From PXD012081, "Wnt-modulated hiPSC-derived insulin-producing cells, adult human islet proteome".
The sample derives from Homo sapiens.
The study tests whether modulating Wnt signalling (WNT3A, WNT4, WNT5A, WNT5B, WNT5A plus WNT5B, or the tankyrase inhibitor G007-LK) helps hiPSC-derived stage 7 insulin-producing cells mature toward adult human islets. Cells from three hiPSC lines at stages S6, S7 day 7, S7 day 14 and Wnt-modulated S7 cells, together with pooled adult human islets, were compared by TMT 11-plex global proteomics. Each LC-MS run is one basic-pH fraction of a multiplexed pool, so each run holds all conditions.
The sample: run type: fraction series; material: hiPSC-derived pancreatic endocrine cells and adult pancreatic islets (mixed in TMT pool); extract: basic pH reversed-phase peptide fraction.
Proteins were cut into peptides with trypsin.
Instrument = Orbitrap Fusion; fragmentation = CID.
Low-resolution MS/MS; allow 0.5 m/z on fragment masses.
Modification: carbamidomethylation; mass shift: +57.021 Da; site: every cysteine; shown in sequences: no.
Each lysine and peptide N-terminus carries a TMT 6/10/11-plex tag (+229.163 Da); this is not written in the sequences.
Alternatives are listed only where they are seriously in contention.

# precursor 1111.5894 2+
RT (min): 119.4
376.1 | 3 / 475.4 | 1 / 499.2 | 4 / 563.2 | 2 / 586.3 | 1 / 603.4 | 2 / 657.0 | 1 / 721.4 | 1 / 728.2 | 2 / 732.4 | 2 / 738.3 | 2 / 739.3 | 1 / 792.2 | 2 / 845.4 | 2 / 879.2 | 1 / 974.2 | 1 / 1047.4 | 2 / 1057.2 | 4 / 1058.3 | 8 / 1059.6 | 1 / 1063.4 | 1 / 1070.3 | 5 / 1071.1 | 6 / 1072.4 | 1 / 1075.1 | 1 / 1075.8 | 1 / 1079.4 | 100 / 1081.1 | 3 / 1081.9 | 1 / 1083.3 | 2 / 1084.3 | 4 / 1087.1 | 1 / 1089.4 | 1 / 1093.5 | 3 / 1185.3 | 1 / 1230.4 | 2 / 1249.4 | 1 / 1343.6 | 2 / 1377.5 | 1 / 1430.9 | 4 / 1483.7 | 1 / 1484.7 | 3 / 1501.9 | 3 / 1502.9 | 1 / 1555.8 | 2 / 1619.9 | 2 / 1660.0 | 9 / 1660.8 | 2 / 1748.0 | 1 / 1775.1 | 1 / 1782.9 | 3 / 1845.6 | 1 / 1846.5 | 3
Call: M[Oxidation]ADSAASLEQQLEQVK [confident]
Theoretical neutral mass: 2221.1666 Da; Share of listed intensity explained: 18%; Cleavages seen: 7 of 15; Protein: Golgin subfamily A member 3 (GOLGA3, Q08378); Location: 687-702
Matched peaks: 376.1 [y1], 563.2 [b3], 603.4 [y3], 732.4 [y4], 1093.5 [a9], 1230.4 [y8], 1430.9 [y10], 1484.7 [y11-NH3], 1501.9 [y11], 1502.9 [y11 M+1], 1660.0 [y13], 1660.8 [y13 M+1]